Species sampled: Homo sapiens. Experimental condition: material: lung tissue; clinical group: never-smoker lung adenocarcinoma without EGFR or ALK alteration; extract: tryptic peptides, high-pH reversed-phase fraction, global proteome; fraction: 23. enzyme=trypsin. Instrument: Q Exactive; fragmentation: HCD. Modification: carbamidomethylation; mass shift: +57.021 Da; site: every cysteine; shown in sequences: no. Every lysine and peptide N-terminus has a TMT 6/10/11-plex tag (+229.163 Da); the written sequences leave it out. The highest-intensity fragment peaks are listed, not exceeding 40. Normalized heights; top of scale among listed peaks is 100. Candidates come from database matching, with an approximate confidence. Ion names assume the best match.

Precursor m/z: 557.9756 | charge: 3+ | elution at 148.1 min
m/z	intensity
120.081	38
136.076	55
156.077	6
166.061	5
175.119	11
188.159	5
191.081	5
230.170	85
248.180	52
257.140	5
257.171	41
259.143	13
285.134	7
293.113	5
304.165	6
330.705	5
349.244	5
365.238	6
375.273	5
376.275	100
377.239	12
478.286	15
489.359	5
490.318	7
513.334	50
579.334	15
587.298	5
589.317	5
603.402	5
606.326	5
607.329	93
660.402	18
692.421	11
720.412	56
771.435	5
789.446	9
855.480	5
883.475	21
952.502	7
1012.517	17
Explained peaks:
- y1, 376.275
- y2, 513.334
- y2++, 257.171
- y3, 660.402
- y3++, 330.705
- y4, 789.446
- y5, 952.502
- b1, 377.239
- b2, 478.286
- b3, 607.329
- b4, 720.412
- b5, 883.475
- b6, 1012.517
- y4-H2O, 771.435
- b3-H2O, 589.317
- a1, 349.244
- a3, 579.334
- a4, 692.421
- a5, 855.480
- internal-FH-CO, 257.140
- internal-FH, 285.134
- internal-YE, 293.113
- immonium F, 120.081
- immonium Y, 136.076
- intact tag, 230.170
Top candidate: FTEIYEFHK [99%]
Mods: only the fixed ones
Mass error: -1.4 ppm
Observed mass: 1670.905 Da
Order not shown by the fragments: none